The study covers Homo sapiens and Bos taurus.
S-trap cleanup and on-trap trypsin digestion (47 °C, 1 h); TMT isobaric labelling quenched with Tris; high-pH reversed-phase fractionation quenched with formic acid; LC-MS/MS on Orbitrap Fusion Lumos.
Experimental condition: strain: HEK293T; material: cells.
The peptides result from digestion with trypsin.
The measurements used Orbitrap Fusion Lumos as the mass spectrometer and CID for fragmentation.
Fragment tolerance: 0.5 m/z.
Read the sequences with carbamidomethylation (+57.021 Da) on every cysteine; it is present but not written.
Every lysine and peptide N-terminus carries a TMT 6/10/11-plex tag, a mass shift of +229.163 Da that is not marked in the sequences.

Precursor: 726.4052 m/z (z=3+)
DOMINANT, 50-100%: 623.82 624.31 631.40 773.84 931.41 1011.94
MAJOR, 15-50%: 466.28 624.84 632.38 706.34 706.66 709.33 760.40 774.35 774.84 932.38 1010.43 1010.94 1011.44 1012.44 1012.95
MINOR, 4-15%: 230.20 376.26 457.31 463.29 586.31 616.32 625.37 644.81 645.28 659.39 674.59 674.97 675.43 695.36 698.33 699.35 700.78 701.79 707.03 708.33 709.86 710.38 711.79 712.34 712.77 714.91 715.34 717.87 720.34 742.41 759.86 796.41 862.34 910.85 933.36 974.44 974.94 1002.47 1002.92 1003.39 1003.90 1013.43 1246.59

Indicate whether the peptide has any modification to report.
No.

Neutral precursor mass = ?
Subtract 1.00728 from the m/z and multiply the result by 3: 2176.194 Da.

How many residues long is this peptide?
It contains 13 residues.

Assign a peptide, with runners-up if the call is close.
AREETDKEEPASK (99%)

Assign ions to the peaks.
376.26 y(1), 463.29 y(2), 631.40 y(4), 760.40 y(5), 1246.59 y(7), 623.82 y(7)(2+), 796.41 y(10)(2+), 457.31 b(2), 586.31 b(3), 715.34 b(4), 931.41 b(6), 466.28 b(6)(2+), 644.81 b(7)(2+), 709.33 b(8)(2+), 773.84 b(9)(2+), 742.41 y(5)-18, 698.33 b(4)-17, 632.38 y(4) isotope, 932.38 b(6) isotope

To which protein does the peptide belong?
Lupus La protein (SSB, P05455, Homo sapiens), residues 385 to 397.